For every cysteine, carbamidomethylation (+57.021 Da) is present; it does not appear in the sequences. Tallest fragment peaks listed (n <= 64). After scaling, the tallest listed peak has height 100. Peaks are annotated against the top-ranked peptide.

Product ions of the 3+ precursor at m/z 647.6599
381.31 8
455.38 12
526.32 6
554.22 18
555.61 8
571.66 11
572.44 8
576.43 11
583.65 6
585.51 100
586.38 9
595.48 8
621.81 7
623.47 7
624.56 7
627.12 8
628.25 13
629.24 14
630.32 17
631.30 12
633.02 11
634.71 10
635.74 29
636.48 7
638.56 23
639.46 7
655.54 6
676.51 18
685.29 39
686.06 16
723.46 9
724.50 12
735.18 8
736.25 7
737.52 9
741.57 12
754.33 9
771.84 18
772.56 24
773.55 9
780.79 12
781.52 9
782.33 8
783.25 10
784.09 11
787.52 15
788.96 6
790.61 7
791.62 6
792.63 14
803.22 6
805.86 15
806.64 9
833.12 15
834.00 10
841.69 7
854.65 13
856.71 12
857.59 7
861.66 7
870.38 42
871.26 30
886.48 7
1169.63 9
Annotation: 381.31 is y3, 595.48 is y5, 723.46 is y6, 886.48 is y7, 1169.63 is y9, 585.51 is y9^2, 685.29 is y11^2, 735.18 is y12^2, 792.63 is y13^2, 724.50 is b12^2, 780.79 is b13^2, 854.65 is b14^2, 554.22 is b5-H2O, 754.33 is b7-H2O
Best candidate: EEVDVSLPWYQTLFSK, probability 99%
Bond coverage: 10 of 15 | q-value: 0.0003 | Observed mass: 1939.958 Da | Order not shown by the fragments: E1-V3, S6-L7, P8-W9, S15-K16

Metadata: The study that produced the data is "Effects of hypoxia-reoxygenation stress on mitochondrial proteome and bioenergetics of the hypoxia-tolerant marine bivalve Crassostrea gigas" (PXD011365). The sample was taken from Magallana gigas. Sample details: material: gill mitochondria; extract: phosphoprotein-enriched mitochondrial proteins. Proteolysis was carried out with trypsin. Expect fragment mass errors of up to 0.5 m/z.